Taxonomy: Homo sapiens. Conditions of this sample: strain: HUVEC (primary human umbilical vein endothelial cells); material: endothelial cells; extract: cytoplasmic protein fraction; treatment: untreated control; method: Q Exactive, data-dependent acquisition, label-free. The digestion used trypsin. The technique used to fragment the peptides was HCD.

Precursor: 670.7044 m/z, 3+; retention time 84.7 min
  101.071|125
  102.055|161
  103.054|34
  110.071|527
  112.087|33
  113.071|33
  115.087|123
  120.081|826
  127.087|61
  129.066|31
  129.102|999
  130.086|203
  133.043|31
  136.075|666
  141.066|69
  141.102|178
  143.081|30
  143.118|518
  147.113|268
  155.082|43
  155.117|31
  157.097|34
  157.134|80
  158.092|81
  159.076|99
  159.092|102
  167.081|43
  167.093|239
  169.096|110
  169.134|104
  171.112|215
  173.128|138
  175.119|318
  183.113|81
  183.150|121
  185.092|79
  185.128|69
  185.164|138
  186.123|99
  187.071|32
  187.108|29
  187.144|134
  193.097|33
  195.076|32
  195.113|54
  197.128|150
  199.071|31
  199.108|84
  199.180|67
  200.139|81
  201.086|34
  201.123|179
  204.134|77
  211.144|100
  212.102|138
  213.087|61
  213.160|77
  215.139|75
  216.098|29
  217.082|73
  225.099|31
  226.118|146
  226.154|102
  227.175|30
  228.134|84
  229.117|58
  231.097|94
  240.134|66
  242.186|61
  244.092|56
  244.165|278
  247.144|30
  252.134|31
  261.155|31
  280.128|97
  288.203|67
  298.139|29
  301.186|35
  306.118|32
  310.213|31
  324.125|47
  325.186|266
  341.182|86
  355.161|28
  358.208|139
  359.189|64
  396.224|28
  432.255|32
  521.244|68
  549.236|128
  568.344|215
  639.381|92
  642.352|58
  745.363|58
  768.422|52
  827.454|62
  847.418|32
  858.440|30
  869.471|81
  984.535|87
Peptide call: [Acetyl]-VAPEEHPILLTEAPLNPK
Estimated probability: 90%
Modified residues: acetylation on the N-terminus
Molecular formula: C92H148N22O28
Theoretical neutral mass: 2009.0833 Da
Precursor error: +4.0 ppm
Share of listed intensity explained: 28%
Bond coverage: 7 of 17
Order not fixed by the main ion series: V1-L10, P14-L15
Assignments: imm E at 102.055, imm H at 110.071, y1-H2O at 129.102, y1-NH3 at 130.086, y1 at 147.113, a2 at 185.128, b2-H2O at 195.113, y2-H2O at 226.154, y2 at 244.165, y3-NH3 at 341.182, y3 at 358.208, y5 at 568.344, y6 at 639.381, y7 at 768.422, y8 at 869.471